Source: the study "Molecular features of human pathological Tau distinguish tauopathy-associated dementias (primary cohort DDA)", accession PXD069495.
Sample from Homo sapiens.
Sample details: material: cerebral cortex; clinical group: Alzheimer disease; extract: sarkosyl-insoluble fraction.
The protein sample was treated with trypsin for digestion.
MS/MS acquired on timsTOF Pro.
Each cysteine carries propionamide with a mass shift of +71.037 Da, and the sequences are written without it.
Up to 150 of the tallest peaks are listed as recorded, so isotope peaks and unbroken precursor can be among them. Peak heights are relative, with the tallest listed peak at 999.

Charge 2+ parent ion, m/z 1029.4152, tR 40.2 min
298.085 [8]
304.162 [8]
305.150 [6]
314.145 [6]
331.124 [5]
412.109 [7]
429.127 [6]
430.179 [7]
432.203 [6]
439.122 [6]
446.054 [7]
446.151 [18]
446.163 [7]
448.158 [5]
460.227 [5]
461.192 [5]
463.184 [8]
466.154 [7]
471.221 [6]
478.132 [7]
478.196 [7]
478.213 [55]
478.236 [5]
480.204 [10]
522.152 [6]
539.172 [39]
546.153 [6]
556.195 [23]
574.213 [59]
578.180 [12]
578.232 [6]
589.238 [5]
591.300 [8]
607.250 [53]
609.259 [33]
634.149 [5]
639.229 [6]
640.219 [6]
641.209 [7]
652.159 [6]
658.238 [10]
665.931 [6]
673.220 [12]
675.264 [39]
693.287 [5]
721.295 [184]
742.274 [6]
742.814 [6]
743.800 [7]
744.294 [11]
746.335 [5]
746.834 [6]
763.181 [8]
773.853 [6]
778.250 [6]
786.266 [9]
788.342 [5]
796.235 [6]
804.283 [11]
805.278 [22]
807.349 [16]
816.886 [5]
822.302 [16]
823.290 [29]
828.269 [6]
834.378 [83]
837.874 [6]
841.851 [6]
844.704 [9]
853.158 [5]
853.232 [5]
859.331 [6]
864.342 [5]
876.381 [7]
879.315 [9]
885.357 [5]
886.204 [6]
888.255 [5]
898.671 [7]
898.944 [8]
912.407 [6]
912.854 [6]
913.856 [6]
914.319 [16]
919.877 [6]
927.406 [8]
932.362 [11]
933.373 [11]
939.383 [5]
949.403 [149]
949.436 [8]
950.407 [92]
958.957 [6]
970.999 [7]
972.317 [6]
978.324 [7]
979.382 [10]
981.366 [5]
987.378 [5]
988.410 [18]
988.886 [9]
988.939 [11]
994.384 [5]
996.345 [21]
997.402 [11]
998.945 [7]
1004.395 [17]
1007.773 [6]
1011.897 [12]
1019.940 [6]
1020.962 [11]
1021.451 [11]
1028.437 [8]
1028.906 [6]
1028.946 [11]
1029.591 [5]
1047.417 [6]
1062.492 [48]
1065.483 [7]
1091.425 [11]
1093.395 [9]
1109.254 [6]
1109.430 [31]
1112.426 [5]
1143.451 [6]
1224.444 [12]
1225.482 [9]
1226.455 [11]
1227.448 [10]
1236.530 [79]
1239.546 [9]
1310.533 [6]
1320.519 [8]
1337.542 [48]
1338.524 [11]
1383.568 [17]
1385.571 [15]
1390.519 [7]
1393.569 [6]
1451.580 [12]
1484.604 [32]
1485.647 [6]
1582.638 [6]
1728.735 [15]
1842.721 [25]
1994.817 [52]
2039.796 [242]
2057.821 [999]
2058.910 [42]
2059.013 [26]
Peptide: TNDDQTM(ox)CLDINECER
Match probability: 99%
Other contenders: none close
Chemical formula: C78H128N24O35S3
Calculated mass: 2056.8136 Da
Explained intensity: 64%
Backbone bonds with an ion: 13 of 15
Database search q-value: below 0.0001
Measured neutral mass: 2056.816 Da
Order not fixed by the main ion series: T1-N2, E15-R16
Annotated peaks:
ion	m/z
y2 +ER	304.162
y3 +C	478.213
y4 +E	607.250
y5 +N	721.295
y6 +I	834.378
y7 +D	949.403
y8 +L	1062.492
y9 +C	1236.530
y10 +M(ox)	1383.568
y11 +T	1484.604
y11^2	742.814
y13^2 +DQ	864.342
y14 +D	1842.721
b3 +TND	331.124
b4 +D	446.151
b5 +Q	574.213
b6 +T	675.264
b7 +M(ox)	822.302
b8 +C	996.345
b9 +L	1109.430
b10 +D	1224.444
b11 +I	1337.542
b12 +N	1451.580
y4-H2O	589.238
y7-NH3	932.362
y14-H2O^2	912.854
b4-NH3	429.127
b5-H2O	556.195
b6-NH3	658.238
b7-H2O	804.283
b7-NH3	805.278
b8-H2O	978.324
b9-H2O	1091.425
b11-NH3	1320.519
p	2057.821
y7-NH3 iso1	933.373
y7 iso1	950.407